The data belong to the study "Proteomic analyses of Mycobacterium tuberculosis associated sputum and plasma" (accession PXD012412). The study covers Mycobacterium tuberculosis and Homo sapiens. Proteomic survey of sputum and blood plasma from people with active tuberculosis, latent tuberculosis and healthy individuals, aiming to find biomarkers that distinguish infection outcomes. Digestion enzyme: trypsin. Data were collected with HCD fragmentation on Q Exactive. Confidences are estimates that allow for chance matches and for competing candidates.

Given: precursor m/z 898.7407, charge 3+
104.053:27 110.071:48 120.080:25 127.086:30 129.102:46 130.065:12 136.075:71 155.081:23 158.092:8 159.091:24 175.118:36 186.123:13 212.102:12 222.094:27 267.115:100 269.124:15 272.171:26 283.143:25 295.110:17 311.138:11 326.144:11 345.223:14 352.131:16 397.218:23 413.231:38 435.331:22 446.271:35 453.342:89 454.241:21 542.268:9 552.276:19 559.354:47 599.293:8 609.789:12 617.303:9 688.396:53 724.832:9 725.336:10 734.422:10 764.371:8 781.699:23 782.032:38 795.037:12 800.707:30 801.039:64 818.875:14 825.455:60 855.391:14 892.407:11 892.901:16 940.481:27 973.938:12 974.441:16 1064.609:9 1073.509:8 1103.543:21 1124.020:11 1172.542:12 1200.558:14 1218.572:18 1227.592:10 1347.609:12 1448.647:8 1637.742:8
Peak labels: 104.053 is imm. M, 110.071 is imm. H, 120.080 is imm. F, 127.086 is GP-CO internal, 136.075 is imm. Y, 155.081 is GP internal, 158.092 is y1-NH3, 175.118 is y1, 186.123 is GK internal, 212.102 is GPG internal, 267.115 is a2, 269.124 is GPGG internal, 283.143 is YF-CO internal, 295.110 is b2, 311.138 is YF internal, 345.223 is y3, 352.131 is b3, 397.218 is PGGGK internal, 413.231 is y7++, 446.271 is y4, 552.276 is y9++, 559.354 is y5, 609.789 is y10++, 688.396 is y6, 724.832 is y12++, 725.336 is y12++ isotope, 781.699 is y21+++, 782.032 is y21+++ isotope, 800.707 is y22+++, 801.039 is y22+++ isotope, 818.875 is y14++, 825.455 is y7, 892.407 is y15++, 892.901 is y15++ isotope, 940.481 is y8, 973.938 is y16++, 974.441 is y16++ isotope, 1103.543 is y9, 1200.558 is y22++, 1218.572 is y10, 1347.609 is b13, 1448.647 is y12
Peptide: MYGPGGGKYFSTTEDYDHEITGLR (confident)
Formula: C119H172N30O40S | Bond coverage: 16 of 23 | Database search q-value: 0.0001 | Protein: Pancreatic adenocarcinoma up-regulated factor (ZG16B, Q96DA0) | Residues: 19-42 | Protein's organism: Homo sapiens | Stretches of unproven order: M1-Y2, P4-K8, S11-T12, G22-L23